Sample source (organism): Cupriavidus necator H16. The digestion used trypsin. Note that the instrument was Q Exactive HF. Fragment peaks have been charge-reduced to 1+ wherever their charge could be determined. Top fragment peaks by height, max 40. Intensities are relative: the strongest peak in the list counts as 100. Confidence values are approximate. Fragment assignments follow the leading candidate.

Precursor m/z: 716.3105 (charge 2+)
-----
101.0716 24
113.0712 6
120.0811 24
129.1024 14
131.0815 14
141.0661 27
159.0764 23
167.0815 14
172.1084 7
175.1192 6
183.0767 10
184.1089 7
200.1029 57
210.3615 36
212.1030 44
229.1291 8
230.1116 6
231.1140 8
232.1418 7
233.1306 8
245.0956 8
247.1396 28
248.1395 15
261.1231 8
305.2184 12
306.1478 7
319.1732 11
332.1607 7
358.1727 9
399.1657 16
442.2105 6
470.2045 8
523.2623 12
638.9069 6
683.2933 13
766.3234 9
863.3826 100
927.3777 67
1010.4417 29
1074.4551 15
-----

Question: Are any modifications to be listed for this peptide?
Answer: Yes. What should be reported: oxidation on M7 and carbamidomethylation on C8.

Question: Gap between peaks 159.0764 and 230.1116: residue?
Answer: The gap is 71.0352, which matches alanine (A), residue mass 71.0371.

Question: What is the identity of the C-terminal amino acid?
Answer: Residue: arginine (R).

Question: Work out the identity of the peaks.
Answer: Q immonium (101.0716), F immonium (120.0811), a2 (131.0815), b2-H2O (141.0661), b2 (159.0764), y1 (175.1192), b3-H2O (212.1030), b3 (230.1116), y2 (232.1418), y3 (319.1732), b4 (358.1727), y5 (523.2623), y6 (683.2933), y8-CH4SO (863.3826), y8 (927.3777), y9 (1074.4551)

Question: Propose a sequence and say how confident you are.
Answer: GTAQFPM[Oxidation]C[Carbamidomethyl]GFSGR
ID confidence: 99%

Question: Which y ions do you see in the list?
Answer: y1, y2, y3, y5, y6, y8 and y9.

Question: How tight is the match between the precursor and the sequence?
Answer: The calculated m/z comes out at 716.3108, for an error of -0.5 ppm.